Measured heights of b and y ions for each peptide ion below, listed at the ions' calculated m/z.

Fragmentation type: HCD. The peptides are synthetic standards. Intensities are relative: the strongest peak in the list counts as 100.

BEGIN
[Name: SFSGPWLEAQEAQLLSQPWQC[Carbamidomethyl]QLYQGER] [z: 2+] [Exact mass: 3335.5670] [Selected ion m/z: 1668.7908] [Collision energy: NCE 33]
  Peak m/z  Intensity      label
    175.12         51         y1
    361.18         42         y3
    652.30         41         y5
    904.42         31         b8
   1053.48         44         y8
   1464.67        100        y11
   1592.73         44        y12
   1744.85         62        b16
END

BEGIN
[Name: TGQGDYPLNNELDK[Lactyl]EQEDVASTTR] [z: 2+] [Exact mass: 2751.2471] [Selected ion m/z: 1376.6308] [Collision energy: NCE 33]
  Peak m/z  Intensity      label
    175.12         37         y1
    287.14         25         b3
    377.21         22         y3
    464.25         26         y4
    535.28        100         y5
    622.25         26         b6
    634.35         71         y6
    749.38         56         y7
    878.42         27         y8
   1006.48         79         y9
   1135.52         61        y10
   1335.64         63        y11
   1450.67         68        y12
   1563.75         42        y13
END

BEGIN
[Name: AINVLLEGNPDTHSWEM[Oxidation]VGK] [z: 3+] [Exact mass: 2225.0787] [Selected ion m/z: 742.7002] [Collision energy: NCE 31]
  Peak m/z  Intensity      label
    147.11         14         y1
    185.13         53         b2
    204.13         31         y2
    290.14          4       y5^2
    299.17        100         b3
    303.20         25         y3
    398.24         55         b4
    495.23         12       y8^2
    511.32         12         b5
    545.75          9       y9^2
    624.41          2         b6
    651.79         29      y11^2
    708.81          1      y12^2
    737.33         34      y13^2
    765.36          8         y6
    801.85         21      y14^2
    810.47          1         b8
    824.41          4      b15^2
    852.39          8         y7
    858.39         32      y15^2
    888.93          4      b16^2
    914.93         28      y16^2
    924.51          1         b9
    962.45          2      b17^2
    964.46         14      y17^2
    989.45         12         y8
   1021.49          7      y18^2
   1090.50          5         y9
   1205.53          4        y10
   1237.64          1        b12
   1302.58         19        y11
   1416.62          1        y12
   1461.73          1        b14
   1473.64          9        y13
   1602.69          2        y14
   1715.77          2        y15
END

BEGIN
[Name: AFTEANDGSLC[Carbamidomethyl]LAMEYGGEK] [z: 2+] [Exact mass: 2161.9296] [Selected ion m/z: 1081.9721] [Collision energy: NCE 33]
  Peak m/z  Intensity      label
    147.11         21         y1
    219.11         44         b2
    276.16          6         y2
    320.16         23         b3
    333.18         23         y3
    390.20         71         y4
    449.20         11         b4
    520.24          7         b5
    553.26        100         y5
    634.28          7         b6
    682.30         58         y6
    813.34         52         y7
    884.38         73         y8
    997.47         32         y9
   1157.50         40        y10
   1270.58         24        y11
   1357.61         10        y12
   1414.63         26        y13
   1529.66         14        y14
   1643.70         15        y15
   1714.74         11        y16
END

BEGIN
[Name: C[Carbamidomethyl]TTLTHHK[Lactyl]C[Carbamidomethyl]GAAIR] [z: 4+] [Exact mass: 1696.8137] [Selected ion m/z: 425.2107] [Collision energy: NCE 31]
  Peak m/z  Intensity      label
    175.12        100         y1
    180.12          1       y3^2
    215.64          1       y4^2
    288.20         15         y2
    359.24         15         y3
    430.28          5         y4
    487.30          5         y5
    561.29          1       y9^2
    577.27          6         b5
    647.33          1         y6
    762.36          1      b13^2
    847.45          1         y7
END

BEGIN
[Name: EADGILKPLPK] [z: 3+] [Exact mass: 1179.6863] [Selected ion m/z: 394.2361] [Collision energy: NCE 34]
  Peak m/z  Intensity      label
    147.11         18         y1
    201.09          1         b2
    227.65          4       y4^2
    244.17        100         y2
    291.70          2       y5^2
    348.24          3       y6^2
    357.25          5         y3
    404.79          2       y7^2
    433.30          6       y8^2
    454.30         42         y4
    490.81          5       y9^2
    526.33          1      y10^2
    582.40         17         y5
    695.48         25         y6
    865.59          1         y8
END

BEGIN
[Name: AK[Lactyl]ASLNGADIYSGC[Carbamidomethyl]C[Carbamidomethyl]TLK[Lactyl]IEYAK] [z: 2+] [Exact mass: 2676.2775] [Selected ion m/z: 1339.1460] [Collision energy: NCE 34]
  Peak m/z  Intensity      label
    147.11         16         y1
    218.15         27         y2
    272.16        100         b2
    343.20         64         b3
    381.21         37         y3
    430.23         21         b4
    510.26         73         y4
    543.31          8         b5
    623.34         47         y5
    823.46         49         y6
    900.44         13         b9
    936.54         22         y7
   1037.59         13         y8
   1892.88         12        y15
END

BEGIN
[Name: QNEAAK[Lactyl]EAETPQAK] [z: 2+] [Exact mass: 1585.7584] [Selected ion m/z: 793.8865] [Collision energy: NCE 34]
  Peak m/z  Intensity      label
    147.11         11         y1
    218.15         17         y2
    243.11         16         b2
    346.21          2         y3
    372.15         13         b3
    443.19          6         b4
    443.26        100         y4
    514.23          8         b5
    537.28          3       y9^2
    544.31         29         y5
    673.35         11         y6
    744.39         33         y7
    873.43         41         y8
   1073.55         35         y9
   1144.58         28        y10
   1215.62         18        y11
   1344.66         10        y12
END

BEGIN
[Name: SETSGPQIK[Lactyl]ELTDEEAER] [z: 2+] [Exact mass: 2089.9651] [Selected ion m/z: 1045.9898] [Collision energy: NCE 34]
  Peak m/z  Intensity      label
    175.12         13         y1
    217.08         10         b2
    304.16          4         y2
    318.13          4         b3
    375.20         13         y3
    462.18          3         b5
    504.24          9         y4
    633.28         22         y5
    687.29          5         b7
    748.31         14         y6
    800.38          4         b8
    815.40         16      y13^2
    843.91          2      y14^2
    849.36         31         y7
    962.44         36         y8
   1091.49         52         y9
   1129.54          1        b10
   1291.60        100        y10
   1404.69         37        y11
   1532.74          5        y12
   1629.80         16        y13
   1686.82         11        y14
   1773.85          3        y15
END

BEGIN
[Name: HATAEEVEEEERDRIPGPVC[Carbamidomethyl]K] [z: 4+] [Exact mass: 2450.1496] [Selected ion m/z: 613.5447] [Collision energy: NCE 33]
  Peak m/z  Intensity      label
    147.11         20         y1
    209.10        100         b2
    307.14         33         y2
    310.15          8         b3
    320.14          7       b6^2
    381.19          7         b4
    399.89          7      y10^3
    406.21          2         y3
    434.20         12       b8^2
    442.90          3      y11^3
    463.77          5       y8^2
    485.92          3      y12^3
    503.26          3         y4
    510.23         10         b5
    528.93         10      y13^3
    560.29          3         y5
    561.25          7      b14^3
    604.97          5      y15^3
    639.27         17         b6
    647.98          3      y16^3
    650.30         19      b17^3
    657.34         17         y6
    663.85          3      y11^2
    691.00         10      y17^3
    714.68         18      y18^3
    715.68         35      b19^3
    728.37          3      y12^2
    738.34          5         b7
    748.36         44      y19^3
    769.02         15      b20^3
    770.42          3         y7
    772.04         30      y20^3
    792.89         10      y13^2
    857.41         21      y14^2
    867.38          5         b8
    906.95         26      y15^2
    971.47         28      y16^2
   1035.99         45      y17^2
   1071.51         36      y18^2
   1073.01          8      b19^2
   1122.03          4      y19^2
END

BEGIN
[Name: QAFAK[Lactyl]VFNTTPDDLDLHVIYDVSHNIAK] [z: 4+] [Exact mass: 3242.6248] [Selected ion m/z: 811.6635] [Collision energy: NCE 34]
  Peak m/z  Intensity      label
    147.11         17         y1
    200.10         16         b2
    347.17         19         b3
    418.21         22         b4
    445.28         15         y4
    540.28         10       b9^2
    582.34         14         y5
    618.32         24         b5
    669.37         16         y6
    698.37         11      y12^2
    717.39         31         b6
    768.44         21         y7
    868.41         10      b15^2
    883.46         19         y8
    984.00         11      y17^2
   1015.52         11      y26^3
   1032.52        100      y18^2
   1046.53         26         y9
   1083.05         10      y19^2
   1133.57         16      y20^2
   1159.61         49        y10
   1258.68         30        y11
   1395.74         19        y12
END

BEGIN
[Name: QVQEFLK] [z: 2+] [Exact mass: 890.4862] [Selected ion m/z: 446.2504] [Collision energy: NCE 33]
  Peak m/z  Intensity      label
    147.11        100         y1
    228.13         15         b2
    260.20         51         y2
    356.19          2         b3
    407.27         39         y3
    485.24          2         b4
    536.31         37         y4
    664.37         34         y5
    745.39          2         b6
    763.43         13         y6
END

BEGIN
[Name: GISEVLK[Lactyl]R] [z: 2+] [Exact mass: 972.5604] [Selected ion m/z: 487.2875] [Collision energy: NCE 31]
  Peak m/z  Intensity      label
    171.11         38         b2
    175.12         31         y1
    258.14         11         b3
    294.20          5       y4^2
    375.24         19         y2
    387.19          6         b4
    402.23         12       y6^2
    486.26          2         b5
    488.32         52         y3
    587.39         61         y4
    599.34          1         b6
    716.43         14         y5
    799.46          1         b7
    803.46        100         y6
END